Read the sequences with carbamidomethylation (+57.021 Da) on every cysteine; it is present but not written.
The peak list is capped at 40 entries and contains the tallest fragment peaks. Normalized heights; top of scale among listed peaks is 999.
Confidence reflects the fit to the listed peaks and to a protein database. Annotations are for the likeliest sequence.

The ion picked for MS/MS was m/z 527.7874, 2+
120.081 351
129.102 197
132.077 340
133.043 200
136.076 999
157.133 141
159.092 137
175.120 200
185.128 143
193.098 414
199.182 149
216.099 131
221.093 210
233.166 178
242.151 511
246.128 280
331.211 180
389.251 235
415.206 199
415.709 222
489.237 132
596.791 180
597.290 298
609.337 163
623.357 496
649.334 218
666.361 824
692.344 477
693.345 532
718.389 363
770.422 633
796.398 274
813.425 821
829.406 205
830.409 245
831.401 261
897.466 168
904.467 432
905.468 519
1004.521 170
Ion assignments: 609.337 is y5 | 666.361 is y6 +G | 813.425 is y7 +F | 242.151 is b3 +GAI | 129.102 is y1-H2O | 649.334 is y6-NH3 | 796.398 is y7-NH3 | 120.081 is immonium F
Interpretation: GAIFGGFK(+43.01)SK [outside chance] or GAIFGGFKSK(+43.01) [outside chance]

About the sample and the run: Organism of origin: Mus musculus. Sample details: material: liver; extract: carbamyl-lysine peptide immunoenrichment. The proteins were cleaved with trypsin. Measured on Orbitrap Fusion Lumos (HCD).